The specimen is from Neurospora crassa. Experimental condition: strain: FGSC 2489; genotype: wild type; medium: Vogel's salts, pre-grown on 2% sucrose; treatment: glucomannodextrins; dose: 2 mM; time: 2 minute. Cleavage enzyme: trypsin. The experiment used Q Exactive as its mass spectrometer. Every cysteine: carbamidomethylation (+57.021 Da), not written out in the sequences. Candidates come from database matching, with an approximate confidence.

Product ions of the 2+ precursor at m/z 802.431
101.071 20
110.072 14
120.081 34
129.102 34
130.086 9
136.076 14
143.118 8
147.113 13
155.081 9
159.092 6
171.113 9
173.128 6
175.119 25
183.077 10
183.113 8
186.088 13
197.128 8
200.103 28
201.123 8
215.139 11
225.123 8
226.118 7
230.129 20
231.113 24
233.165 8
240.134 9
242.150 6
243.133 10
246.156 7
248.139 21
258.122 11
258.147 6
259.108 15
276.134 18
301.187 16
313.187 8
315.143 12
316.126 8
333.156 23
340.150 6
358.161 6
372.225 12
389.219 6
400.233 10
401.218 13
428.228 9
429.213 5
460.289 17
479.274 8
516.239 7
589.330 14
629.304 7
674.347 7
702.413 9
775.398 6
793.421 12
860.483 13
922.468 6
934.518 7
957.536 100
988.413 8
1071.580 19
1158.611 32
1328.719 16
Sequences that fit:
1) QFGLSNPGTIETIAR (prob. 0.90)
Modified residues: none | Chemical formula: C70H114N20O23 | Monoisotopic mass: 1602.8366 Da | Backbone bonds with an ion: 11 of 14 | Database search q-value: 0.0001 | Protein: Mitochondrial import receptor subunit tom40 (tom40, P24391) | Taxon: Neurospora crassa
Fragment matches: 101.071 a1; 120.081 immonium F; 143.118 int. GL-CO; 155.081 int. PG; 171.113 int. GL; 173.128 int. LS-CO; 175.119 y1; 183.113 int. LS-H2O; 197.128 int. TI-H2O; 201.123 int. LS; 215.139 int. TI; 225.123 int. IE-H2O; 240.134 int. GLS-H2O; 243.133 int. IE; 246.156 y2; 248.139 a2; 258.122 b2-H2O; 258.147 int. GLS; 259.108 b2-NH3; 276.134 b2; 315.143 b3-H2O; 316.126 b3-NH3; 333.156 b3; 428.228 b4-H2O; 429.213 b4-NH3; 460.289 y4; 479.274 y9++; 589.330 y5; 629.304 b6-H2O; 702.413 y6; 793.421 p-H2O++; 860.483 y8; 957.536 y9; 1071.580 y10; 1158.611 y11; 1328.719 y13